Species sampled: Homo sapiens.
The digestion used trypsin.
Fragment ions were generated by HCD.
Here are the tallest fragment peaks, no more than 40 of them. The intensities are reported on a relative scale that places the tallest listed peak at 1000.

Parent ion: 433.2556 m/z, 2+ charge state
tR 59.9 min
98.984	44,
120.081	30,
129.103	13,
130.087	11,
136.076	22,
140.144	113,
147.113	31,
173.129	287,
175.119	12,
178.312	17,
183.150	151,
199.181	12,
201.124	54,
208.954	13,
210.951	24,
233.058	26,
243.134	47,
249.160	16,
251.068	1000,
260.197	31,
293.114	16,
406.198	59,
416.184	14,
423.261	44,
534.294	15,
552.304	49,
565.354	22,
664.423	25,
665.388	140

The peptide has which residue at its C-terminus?
That is lysine (K).

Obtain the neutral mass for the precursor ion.
864.497 Da, obtained as 2 × (m/z − 1.00728).

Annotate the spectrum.
129.103 [y1-H2O], 130.087 [y1-NH3], 136.076 [imm Y], 147.113 [y1], 173.129 [a2], 201.124 [b2], 260.197 [y2], 406.198 [int(IEY)], 423.261 [y3], 534.294 [y4-H2O], 552.304 [y4], 665.388 [y5]

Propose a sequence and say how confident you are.
SLIEYIK
Posterior probability: 0.99
Runners-up: none close

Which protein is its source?
Carboxypeptidase M (CPM, P14384), residues 303 to 309.